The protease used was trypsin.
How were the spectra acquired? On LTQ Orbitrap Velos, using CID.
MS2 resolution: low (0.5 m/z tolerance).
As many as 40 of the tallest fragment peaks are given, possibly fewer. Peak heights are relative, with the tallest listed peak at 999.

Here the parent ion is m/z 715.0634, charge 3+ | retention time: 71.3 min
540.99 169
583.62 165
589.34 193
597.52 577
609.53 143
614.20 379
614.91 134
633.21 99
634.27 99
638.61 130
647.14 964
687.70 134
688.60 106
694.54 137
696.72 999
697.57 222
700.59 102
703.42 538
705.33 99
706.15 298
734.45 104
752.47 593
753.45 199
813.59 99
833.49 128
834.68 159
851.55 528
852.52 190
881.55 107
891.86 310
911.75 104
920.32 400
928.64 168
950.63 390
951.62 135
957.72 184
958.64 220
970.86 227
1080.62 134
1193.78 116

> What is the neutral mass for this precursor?
Taking the proton mass 1.00728 off the m/z and then multiplying by 3 gives 2142.168 Da.

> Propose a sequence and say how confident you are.
ALQKLEENPGLVVYNLGTGK (prob. 99%)

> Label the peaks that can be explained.
589.34 -> y6+ | 752.47 -> y7+ +Y | 851.55 -> y8+ +V | 950.63 -> y9+ +V | 609.53 -> y12++ +PGL | 1080.62 -> b10+ | 540.99 -> b10++ | 1193.78 -> b11+ +L | 597.52 -> b11++ | 647.14 -> b12++ +V | 696.72 -> b13++ +V | 891.86 -> b16++ +YNL | 920.32 -> b17++ +G | 970.86 -> b18++ +T | 734.45 -> y7-H2O+ | 833.49 -> y8-H2O+ | 687.70 -> b13-H2O++ | 753.45 -> y7+ iso1 | 852.52 -> y8+ iso1 | 951.62 -> y9+ iso1

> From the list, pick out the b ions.
b10, b11, b12, b13, b16, b17 and b18.

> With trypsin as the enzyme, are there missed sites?
Yes: after K4 (1 in all).

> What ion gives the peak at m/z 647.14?
m/z 647.14 corresponds to b12++, i.e. the first 12 residues (ALQKLEENPGLV), charge 2+.